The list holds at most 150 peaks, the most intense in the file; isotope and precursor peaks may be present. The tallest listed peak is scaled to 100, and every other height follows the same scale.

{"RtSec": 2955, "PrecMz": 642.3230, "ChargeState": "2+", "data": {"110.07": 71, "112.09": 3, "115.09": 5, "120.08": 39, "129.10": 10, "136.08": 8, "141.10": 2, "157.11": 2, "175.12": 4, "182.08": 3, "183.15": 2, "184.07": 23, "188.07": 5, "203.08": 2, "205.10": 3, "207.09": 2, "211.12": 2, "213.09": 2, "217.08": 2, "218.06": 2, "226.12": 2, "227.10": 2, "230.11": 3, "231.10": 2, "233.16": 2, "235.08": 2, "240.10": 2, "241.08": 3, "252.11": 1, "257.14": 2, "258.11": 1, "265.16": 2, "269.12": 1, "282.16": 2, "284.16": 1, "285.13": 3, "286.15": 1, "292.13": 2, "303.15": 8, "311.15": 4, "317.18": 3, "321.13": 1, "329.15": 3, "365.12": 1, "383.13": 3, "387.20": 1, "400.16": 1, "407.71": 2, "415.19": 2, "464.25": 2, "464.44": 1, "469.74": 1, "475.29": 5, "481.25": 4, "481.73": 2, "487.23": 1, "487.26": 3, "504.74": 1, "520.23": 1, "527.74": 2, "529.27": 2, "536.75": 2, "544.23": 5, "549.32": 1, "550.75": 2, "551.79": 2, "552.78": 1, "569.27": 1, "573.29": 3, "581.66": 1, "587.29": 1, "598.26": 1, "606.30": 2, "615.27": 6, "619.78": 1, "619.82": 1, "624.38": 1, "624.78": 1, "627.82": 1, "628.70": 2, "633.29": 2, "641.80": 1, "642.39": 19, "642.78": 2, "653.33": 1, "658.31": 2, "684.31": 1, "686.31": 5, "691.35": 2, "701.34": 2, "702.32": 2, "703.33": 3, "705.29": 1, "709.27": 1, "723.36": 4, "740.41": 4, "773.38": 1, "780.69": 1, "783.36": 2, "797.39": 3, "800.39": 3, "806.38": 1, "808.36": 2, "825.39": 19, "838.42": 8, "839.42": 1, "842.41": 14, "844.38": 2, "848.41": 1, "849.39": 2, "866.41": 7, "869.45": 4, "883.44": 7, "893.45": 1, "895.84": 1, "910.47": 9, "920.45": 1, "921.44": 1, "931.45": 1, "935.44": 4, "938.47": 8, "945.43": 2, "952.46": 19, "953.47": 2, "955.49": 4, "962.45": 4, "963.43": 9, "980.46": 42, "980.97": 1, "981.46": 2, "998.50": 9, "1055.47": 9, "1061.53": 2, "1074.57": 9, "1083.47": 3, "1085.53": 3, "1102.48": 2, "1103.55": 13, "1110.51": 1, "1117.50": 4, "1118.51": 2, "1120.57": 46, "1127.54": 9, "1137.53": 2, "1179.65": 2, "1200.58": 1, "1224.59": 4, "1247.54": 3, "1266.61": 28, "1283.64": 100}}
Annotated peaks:
182.08  y1 +Y
329.15  y2 +F
740.41  y6
869.45  y7 +E
998.50  y8 +E
1127.54  y9 +E
286.15  b2 +RE
415.19  b3 +E
544.23  b4 +E
615.27  b5 +A
686.31  b6 +A
842.41  b7 +R
955.49  b8 +L
551.79  b9++ +F
1110.51  y9-NH3
269.12  b2-NH3
825.39  b7-NH3
938.47  b8-NH3
469.74  b8-NH3++
1085.53  b9-NH3
387.20  a3
658.31  a6
1283.64  prec
112.09  R-NH3 immonium
120.08  F immonium
136.08  Y immonium
Peptide: REEEAARLFY
How sure: high, 99%
Other contenders: none close
PTMs: none | Elemental formula: C57H86N16O18 | Precursor mass error: +0.7 ppm | Share of listed intensity explained: 32% | Backbone bonds with an ion: 9 of 9 | Taxon: Homo sapiens | Order taken from the database: none

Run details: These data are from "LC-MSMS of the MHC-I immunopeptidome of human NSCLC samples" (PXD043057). The sample under study is from Homo sapiens. Sample details: material: lung tumor tissue; clinical group: non-small cell lung carcinoma; extract: MHC class I immunoprecipitation (W6/32), eluted peptides. The experiment did not involve protease digestion of the sample. The data come from orbitrap.